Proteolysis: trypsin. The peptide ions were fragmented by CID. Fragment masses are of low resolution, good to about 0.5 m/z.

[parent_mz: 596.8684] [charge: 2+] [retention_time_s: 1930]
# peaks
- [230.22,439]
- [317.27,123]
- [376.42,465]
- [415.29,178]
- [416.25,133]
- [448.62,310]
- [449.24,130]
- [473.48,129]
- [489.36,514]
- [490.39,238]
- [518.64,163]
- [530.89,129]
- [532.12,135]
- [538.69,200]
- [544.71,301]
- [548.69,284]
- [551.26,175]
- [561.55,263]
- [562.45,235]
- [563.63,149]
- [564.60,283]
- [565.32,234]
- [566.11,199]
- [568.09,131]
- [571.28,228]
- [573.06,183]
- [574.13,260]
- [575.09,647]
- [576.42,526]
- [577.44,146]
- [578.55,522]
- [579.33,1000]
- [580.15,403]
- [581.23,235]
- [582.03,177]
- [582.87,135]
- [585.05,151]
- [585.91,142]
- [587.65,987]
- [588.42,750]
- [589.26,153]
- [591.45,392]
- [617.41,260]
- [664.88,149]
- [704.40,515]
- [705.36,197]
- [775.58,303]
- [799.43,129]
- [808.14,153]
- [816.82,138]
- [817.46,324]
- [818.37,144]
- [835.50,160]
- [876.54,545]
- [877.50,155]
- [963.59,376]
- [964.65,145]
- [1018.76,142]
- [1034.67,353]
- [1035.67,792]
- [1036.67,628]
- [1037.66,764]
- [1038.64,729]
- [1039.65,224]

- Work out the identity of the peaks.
  376.42 y1 +K[TMT6plex] | 489.36 y2 +L | 576.42 y3 +S | 775.58 y5 +AQ | 876.54 y6 +T | 317.27 b1 +[TMT6plex]-S | 617.41 b4 +TAQ | 817.46 b6 +SL | 799.43 b6-18 | 704.40 y4 or b5 | 587.65 prec-18^2+ | 577.44 y3 isotope | 818.37 b6 isotope | 877.50 y6 isotope

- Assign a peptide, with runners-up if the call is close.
  1. [TMT6plex]-STAQSLK[TMT6plex] (95%)